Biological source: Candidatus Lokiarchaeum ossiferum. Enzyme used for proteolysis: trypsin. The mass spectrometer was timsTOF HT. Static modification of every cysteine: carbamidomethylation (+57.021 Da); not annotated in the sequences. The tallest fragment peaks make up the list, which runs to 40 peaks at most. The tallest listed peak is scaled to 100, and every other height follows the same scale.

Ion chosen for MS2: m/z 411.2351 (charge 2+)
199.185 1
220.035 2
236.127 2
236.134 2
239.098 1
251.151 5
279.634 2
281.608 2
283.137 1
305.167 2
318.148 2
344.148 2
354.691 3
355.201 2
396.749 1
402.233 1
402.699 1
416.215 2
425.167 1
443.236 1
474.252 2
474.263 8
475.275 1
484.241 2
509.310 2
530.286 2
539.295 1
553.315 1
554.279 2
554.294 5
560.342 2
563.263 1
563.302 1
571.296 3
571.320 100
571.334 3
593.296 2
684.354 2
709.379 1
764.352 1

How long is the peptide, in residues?
7 residues.

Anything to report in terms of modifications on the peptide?
Modifications to report: none.

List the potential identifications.
#1 IHPIEGR, strong, 90%

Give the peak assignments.
y(4)+ = 474.26 | y(5)+ = 571.32 | y(6)++ = 354.69 | b(2)+ = 251.15 | y(5)-H2O+ = 553.32 | y(5)-NH3+ = 554.29 | prec-H2O++ = 402.23

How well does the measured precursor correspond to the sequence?
From the calculated m/z, 411.2350, an error of +0.1 ppm follows.

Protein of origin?
Adenylosuccinate lyase (NEF87_003996, A0ABY6HW12), residues 6 to 12.

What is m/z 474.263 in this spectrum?
The ion y(4)+ gives the peak at m/z 474.263; it corresponds to the last 4 residues (IEGR), charge 1+.